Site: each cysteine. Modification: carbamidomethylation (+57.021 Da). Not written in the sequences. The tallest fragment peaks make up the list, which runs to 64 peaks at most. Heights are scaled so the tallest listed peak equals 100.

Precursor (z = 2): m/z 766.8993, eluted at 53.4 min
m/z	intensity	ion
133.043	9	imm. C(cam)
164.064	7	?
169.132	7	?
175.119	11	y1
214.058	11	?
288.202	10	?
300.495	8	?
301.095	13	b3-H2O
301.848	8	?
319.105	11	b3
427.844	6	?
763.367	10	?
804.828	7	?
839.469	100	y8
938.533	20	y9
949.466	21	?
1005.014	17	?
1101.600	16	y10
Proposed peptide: ASCLYVPIANPATR (confidence 0.90)
Mods: only the fixed ones
Monoisotopic mass: 1531.7817 Da
Backbone bonds with an ion: 5 of 13
Protein's organism: Aspergillus brasiliensis
Precursor neutral mass: 1531.784 Da

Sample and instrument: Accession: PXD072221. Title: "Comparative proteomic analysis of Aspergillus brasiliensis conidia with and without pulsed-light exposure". Sample organism: Aspergillus brasiliensis CBS 101740. Sample details: strain: CBS 101740; material: conidia; treatment: untreated control; dose: 0 J/cm2. enzyme=trypsin. Source instrument: Q Exactive HF.